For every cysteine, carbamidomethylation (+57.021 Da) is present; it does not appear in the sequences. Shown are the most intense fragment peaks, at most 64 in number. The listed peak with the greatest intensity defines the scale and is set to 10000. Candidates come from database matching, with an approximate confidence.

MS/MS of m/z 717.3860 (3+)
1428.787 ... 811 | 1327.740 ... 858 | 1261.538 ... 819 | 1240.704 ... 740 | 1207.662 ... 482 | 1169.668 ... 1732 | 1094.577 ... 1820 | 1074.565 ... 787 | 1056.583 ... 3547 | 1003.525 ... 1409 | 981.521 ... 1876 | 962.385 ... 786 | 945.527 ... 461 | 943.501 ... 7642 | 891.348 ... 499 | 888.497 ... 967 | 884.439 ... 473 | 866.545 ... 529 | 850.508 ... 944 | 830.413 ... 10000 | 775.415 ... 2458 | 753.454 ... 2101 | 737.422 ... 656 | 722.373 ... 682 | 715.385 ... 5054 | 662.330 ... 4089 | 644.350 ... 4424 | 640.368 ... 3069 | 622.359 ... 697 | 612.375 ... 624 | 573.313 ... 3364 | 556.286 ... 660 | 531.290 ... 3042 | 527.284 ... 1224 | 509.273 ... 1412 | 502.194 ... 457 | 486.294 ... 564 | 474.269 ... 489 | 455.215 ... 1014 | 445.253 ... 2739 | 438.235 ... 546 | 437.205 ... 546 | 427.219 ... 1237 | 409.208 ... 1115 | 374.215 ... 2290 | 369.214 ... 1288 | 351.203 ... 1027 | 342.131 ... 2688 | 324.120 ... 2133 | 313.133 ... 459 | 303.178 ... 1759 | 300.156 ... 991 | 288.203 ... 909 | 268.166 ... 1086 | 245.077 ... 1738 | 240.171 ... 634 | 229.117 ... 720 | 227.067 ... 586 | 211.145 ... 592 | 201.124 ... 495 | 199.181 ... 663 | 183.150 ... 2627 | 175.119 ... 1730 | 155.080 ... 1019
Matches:
* EDPIPGITSALIIDAAQAAGAR (confidence 99%)
Modifications: none
Monoisotopic mass: 2149.1379 Da
Intensity explained: 66%
Protein: UDP-N-acetylmuramate--L-alanine ligase (murC, A0ABY3YWV4)
Position in protein: 401-422
Measured neutral mass: 2149.136 Da
Order not fixed by the main ion series: E1-D2, P5-I7, G20-A21
Assignments:
  175.119 y_1
  183.150 internal PI-28
  201.124 internal ID-28
  211.145 internal PI
  227.067 b_2-18
  229.117 internal ID
  245.077 b_2
  268.166 internal IPG
  300.156 internal IDA
  303.178 y_3
  324.120 b_3-18
  342.131 b_3
  369.214 internal PGIT
  374.215 y_4
  427.219 a_4
  437.205 b_4-18
  445.253 y_5
  455.215 b_4
  527.284 internal PGITSA
  556.286 y_6-17
  573.313 y_6
  644.350 y_7
  715.385 y_8
  722.373 b_7
  830.413 y_9
  943.501 y_10
  1056.583 y_11
  1094.577 b_11
  1169.668 y_12
  1207.662 b_12
  1240.704 y_13
  1327.740 y_14
  1428.787 y_15

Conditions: The sample originates from Streptomyces rimosus subsp. rimosus. Conditions of this sample: material: cells. The protease here was trypsin. Acquired on Q Exactive HF. Peaks come from MaxQuant's processed lists, in which most multiply charged fragments are given as 1+.